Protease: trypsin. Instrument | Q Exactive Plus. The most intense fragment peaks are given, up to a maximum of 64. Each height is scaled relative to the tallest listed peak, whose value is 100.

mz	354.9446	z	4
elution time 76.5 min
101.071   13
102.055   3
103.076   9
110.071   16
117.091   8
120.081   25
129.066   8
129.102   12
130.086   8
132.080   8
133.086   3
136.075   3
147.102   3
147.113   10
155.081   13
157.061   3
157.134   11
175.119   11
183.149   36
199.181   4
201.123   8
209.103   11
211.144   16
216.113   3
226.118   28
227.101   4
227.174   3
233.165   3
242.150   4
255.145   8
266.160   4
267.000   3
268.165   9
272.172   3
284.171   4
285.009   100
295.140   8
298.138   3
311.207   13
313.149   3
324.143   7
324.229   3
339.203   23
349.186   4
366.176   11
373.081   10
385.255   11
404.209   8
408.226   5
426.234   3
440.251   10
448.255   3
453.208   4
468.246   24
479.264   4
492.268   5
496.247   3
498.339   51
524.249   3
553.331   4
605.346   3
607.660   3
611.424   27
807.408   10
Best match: PGALSALSDLHAHK 0.99
Modifications: none | Molecular formula: C62H101N19O19 | Precursor error: -2.0 ppm | Bonds covered: 9 of 13 | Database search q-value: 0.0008 | Order not shown by the fragments: P1-G2, A6-L7, S8-D9, H11-A12
Peak labels: b3 226.12 | b4 339.20 | imm. H 110.07 | a4 311.21 | b2 155.08 | y1-H2O 129.10 | internal-DLH 366.18 | y7 807.41 | y1 147.11 | y7++ 404.21 | y1-NH3 130.09 | y4 492.27 | b5-H2O 408.23 | y2-H2O 266.16 | y2 284.17 | b6-H2O 479.26 | internal-GAL 242.15 | internal-SDLH 453.21 | y5 605.35 | b5 426.23